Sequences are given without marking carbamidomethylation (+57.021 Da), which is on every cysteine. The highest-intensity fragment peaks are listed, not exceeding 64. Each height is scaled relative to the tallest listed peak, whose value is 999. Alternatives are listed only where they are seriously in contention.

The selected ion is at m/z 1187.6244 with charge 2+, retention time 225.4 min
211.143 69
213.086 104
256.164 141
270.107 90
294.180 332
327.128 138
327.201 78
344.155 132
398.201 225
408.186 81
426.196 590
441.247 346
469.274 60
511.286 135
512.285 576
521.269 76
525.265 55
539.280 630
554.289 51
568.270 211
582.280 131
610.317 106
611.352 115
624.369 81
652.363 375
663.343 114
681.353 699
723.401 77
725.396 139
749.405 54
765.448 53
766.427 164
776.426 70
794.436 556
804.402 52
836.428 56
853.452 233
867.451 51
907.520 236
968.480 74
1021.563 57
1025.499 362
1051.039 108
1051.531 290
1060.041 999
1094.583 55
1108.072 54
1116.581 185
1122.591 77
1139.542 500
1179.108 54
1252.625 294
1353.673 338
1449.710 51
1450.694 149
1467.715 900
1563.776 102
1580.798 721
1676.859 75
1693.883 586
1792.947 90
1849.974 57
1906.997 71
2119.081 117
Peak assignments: 294.180 = y2 +FK, 441.247 = y3 +F, 512.285 = y4 +A, 611.352 = y5 +V, 725.396 = y6 +N, 853.452 = y7 +Q, 968.480 = y8 +D, 1025.499 = y9 +G, 1139.542 = y10 +N, 1252.625 = y11 +L, 1353.673 = y12 +T, 1467.715 = y13 +N, 1580.798 = y14 +I, 1693.883 = y15 +I, 1792.947 = y16 +V, 1849.974 = y17 +G, 1906.997 = y18 +G, 2119.081 = y20 +PD, 1060.041 = y20^2, 1116.581 = y21^2 +L, 256.164 = b3 +AAL, 525.265 = b6 +PDG, 582.280 = b7 +G, 681.353 = b8 +V, 794.436 = b9 +I, 907.520 = b10 +I, 1021.563 = b11 +N, 836.428 = y7-NH3, 1449.710 = y13-H2O, 1450.694 = y13-NH3, 1563.776 = y14-NH3, 1676.859 = y15-NH3, 1051.039 = y20-H2O^2, 1051.531 = y20-NH3^2, 1108.072 = y21-NH3^2, 663.343 = b8-H2O, 776.426 = b9-H2O, 554.289 = a7, 1179.108 = prec-NH3^2, 211.143 = internal LP, 213.086 = internal PD, 270.107 = internal PDG, 327.128 = internal PDGG, 327.201 = internal GGVI, 426.196 = internal PDGGV, 539.280 = internal PDGGVI
First choice: AALPDGGVIINTLNGDQNVAFFK (prob. 99%)
PTMs: none | Elemental formula: C107H168N28O33 | Calculated monoisotopic mass: 2373.2329 Da | Share of listed intensity explained: 85% | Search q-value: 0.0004 | Precursor neutral mass: 2373.234 Da

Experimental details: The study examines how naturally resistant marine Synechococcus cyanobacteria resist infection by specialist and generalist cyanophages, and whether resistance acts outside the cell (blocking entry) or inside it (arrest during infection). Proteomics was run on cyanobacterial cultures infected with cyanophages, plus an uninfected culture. Protease: trypsin. Acquisition details: instrument Q Exactive, fragmentation HCD.